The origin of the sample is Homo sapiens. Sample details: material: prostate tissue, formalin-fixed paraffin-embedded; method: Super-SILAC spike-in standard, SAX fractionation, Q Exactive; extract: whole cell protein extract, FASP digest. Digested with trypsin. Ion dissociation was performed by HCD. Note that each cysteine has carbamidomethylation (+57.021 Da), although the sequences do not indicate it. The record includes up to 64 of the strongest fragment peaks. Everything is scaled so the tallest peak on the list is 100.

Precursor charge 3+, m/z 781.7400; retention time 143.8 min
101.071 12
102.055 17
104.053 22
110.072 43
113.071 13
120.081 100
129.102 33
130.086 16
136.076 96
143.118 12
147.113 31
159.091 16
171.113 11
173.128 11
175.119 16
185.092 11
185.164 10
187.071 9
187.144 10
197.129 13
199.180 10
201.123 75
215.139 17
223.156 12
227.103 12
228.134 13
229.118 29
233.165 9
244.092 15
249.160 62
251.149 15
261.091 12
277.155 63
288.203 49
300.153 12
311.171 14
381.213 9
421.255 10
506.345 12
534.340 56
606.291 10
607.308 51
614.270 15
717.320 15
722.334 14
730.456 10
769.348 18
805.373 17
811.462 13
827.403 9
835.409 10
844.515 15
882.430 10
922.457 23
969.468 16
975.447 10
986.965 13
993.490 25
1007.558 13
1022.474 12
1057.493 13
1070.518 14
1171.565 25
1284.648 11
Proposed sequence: HILGIPVNYQDVASIDPEYAK with an M+1 precursor (good)
PTMs: none
Elemental formula: C107H164N26O33
Calculated monoisotopic mass: 2341.1954 Da
Organism: Homo sapiens
Peak annotations:
136.08 → imm Y
201.12 → y2-NH3+
534.34 → b5+
607.31 → y5+
110.07 → imm H
129.10 → y1-H2O+
147.11 → y1+
993.49 → y9+
922.46 → y8+
102.06 → imm E
130.09 → y1-NH3+
717.32 → internal-PVNYQD
844.52 → b8+
251.15 → b2+
722.33 → y6+
311.17 → internal-PVN
1007.56 → b9+
101.07 → imm Q
223.16 → a2+
506.35 → a5+
730.46 → b7+
421.26 → b4+
835.41 → y7+
381.21 → y3+